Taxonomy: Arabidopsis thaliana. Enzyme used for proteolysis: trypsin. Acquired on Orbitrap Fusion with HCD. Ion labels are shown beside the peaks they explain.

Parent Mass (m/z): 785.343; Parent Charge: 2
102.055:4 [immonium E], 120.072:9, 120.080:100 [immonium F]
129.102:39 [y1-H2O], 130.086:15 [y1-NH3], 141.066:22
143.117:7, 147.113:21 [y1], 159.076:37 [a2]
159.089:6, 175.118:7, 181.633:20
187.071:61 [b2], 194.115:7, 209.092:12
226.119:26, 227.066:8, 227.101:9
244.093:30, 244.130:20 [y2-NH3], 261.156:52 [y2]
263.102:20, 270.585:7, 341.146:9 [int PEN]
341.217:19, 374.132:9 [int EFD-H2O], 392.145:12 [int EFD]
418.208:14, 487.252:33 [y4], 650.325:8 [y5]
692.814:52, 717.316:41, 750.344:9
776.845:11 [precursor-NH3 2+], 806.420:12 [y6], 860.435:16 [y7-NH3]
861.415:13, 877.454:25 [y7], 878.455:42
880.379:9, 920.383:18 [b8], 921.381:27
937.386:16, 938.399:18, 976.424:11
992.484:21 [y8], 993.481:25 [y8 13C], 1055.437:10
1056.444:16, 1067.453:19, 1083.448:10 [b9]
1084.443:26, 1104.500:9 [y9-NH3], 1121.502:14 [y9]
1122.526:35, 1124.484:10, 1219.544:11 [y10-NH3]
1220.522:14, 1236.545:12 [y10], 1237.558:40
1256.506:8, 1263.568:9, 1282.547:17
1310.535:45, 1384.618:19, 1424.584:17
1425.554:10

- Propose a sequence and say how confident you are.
  GEFDEDARYPENK (confidence 0.99)

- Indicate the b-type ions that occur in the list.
  b2, b8 and b9.